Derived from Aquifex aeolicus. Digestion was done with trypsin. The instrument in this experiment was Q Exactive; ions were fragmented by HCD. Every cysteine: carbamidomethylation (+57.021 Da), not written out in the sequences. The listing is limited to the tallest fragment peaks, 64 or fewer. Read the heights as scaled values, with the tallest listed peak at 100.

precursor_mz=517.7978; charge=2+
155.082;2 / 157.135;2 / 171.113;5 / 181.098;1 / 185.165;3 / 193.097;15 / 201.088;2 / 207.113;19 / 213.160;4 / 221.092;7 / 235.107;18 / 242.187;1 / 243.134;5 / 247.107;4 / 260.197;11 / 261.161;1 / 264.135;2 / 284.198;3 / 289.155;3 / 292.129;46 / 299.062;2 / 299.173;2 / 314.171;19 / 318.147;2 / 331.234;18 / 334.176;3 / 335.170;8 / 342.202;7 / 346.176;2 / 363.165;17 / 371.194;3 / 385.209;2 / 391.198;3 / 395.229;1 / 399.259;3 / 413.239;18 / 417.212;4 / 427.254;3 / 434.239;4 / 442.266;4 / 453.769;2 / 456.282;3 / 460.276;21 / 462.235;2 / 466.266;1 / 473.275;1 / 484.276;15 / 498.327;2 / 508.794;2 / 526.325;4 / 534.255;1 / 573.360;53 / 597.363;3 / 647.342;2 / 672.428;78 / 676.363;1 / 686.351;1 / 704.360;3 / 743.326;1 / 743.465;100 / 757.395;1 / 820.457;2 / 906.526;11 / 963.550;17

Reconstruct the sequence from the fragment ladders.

Precursor m/z 517.7978 at 2+ works out to 1033.581 Da neutral mass.

The y series goes from the C-terminus, and its starting value is water plus a proton (19.018):
y2 260.197: +241.179 = possibly K + L/I (order not shown)
y3 331.234: +71.037 = A
y4 460.276: +129.042 = E
y5 573.360: +113.084 = L/I
y6 672.428: +99.068 = V
y7 743.465: +71.037 = A
y8 906.526: +163.061 = Y
y9 963.550: +57.024 = G
Between the last y ion and the whole peptide (MH+): 71.04 = A

b ions read from the N-terminal end; the starting point is a proton (1.007):
b ion 292.129: +291.122 = possibly Q + Y (order not shown)
b ion 363.165: +71.036 = A
b ion 462.235: +99.070 = V
b ion 704.360: +242.125 = possibly E + L/I, or K + N (order not shown)
End of the b ladder to MH+ - H2O: 312.22 = perhaps R + R

Reading, N- to C-terminus: AGYAVLEA{241.179} (unresolved stretches are given as masses). Leu and Ile weigh the same, so both are written L.

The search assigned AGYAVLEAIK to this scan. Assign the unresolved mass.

IK accounts for the 241.179 gap (calc. 241.179).
Total: 1033.581 Da calculated, 1033.581 Da from the precursor.

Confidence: secure, 99%
Annotated peaks: 260.197: y2 +IK, 331.234: y3 +A, 460.276: y4 +E, 573.360: y5 +L, 672.428: y6 +V, 743.465: y7 +A, 906.526: y8 +Y, 453.769: y8^2, 963.550: y9 +G, 292.129: b3 +AGY, 363.165: b4 +A, 462.235: b5 +V, 704.360: b7 +LE, 242.187: y2-18, 442.266: y4-18, 473.275: y9-18^2, 686.351: b7-18, 264.135: a3, 335.170: a4, 434.239: a5, 676.363: a7, 508.794: prec-18^2, 171.113: internal AV, 185.165: internal VL-28, 193.097: internal GY-28, 201.088: internal EA, 207.113: internal YA-28, 213.160: internal VL, 221.092: internal GY, 235.107: internal YA, 243.134: internal LE, 284.198: internal AVL, 314.171: internal LEA, 334.176: internal YAV, 342.202: internal VLE, 391.198: internal GYAV, 413.239: internal AVLE, 427.254: internal LEAI